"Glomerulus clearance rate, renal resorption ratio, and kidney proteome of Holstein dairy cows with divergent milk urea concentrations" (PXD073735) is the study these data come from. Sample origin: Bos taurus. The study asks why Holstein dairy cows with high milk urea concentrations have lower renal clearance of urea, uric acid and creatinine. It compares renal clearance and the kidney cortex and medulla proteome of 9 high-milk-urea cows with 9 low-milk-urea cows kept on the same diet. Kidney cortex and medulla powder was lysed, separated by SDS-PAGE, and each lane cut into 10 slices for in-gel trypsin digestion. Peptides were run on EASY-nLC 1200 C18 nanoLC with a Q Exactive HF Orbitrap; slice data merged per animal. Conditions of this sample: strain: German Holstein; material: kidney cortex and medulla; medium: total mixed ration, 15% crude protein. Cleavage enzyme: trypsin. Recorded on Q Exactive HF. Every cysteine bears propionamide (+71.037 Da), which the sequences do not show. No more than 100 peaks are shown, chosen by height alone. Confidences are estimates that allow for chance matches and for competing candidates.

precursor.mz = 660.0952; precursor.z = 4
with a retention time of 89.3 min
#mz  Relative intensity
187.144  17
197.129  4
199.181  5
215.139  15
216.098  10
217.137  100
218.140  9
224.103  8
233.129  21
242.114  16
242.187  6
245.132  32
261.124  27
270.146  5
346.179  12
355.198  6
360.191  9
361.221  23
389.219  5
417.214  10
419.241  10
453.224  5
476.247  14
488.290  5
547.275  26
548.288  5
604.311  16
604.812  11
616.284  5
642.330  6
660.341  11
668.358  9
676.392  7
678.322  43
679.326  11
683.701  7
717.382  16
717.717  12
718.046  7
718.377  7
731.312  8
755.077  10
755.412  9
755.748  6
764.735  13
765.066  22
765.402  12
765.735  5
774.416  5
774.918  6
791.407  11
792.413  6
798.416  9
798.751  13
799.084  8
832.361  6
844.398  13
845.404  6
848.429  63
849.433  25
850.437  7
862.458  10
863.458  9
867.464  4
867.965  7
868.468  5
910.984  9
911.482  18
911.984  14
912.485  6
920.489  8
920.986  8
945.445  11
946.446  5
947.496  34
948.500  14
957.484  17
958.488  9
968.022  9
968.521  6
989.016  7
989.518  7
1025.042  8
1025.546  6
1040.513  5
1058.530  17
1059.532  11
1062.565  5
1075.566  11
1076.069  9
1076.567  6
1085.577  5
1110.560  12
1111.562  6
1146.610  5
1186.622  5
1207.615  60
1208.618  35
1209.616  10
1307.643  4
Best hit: MLTPAFHYDILKPYVGIMADSVR (firm, 99%)
Modified residues: none
Formula: C122H189N29O32S2
Monoisotopic mass: 2636.3495 Da
Mass error: +0.8 ppm
Cleavages seen: 13 of 22
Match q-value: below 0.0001
Measured neutral mass: 2636.352 Da
What each peak is: int(LT-CO) 187.144, int(LT-H2O) 197.129, int(LT) 215.139, a2 217.137, a2 13C 218.140, int(PY-CO) 233.129, int(LK) 242.187, b2 245.132, int(PY) 261.124, int(TPA) 270.146, b3 346.179, int(PYV) 360.191, y3 361.221, int(KPY) 389.219, int(TPAF) 417.214, int(PAFH) 453.224, y4 476.247, int(KPYV) 488.290, y11²⁺ 604.311, y11²⁺ 13C 604.812, int(PAFHY) 616.284, y12²⁺ 668.358, y6 678.322, y6 13C 679.326, int(PAFHYD) 731.312, y20³⁺ 764.735, y20³⁺ 13C 765.066, y20³⁺ 13C2 765.402, y20³⁺ 13C3 765.735, y7 791.407, y7 13C 792.413, y21³⁺ 798.416, y21³⁺ 13C 798.751, y21³⁺ 13C2 799.084, y8 848.429, y8 13C 849.433, y8 13C2 850.437, y16-H2O²⁺ 911.482, y16-H2O²⁺ 13C 911.984, y16-H2O²⁺ 13C2 912.485, y16²⁺ 920.489, y16²⁺ 13C 920.986, y9 947.496, y9 13C 948.500, y17²⁺ 989.016, y17²⁺ 13C 989.518, y10 1110.560, y10 13C 1111.562, y11 1207.615, y11 13C 1208.618, y11 13C2 1209.616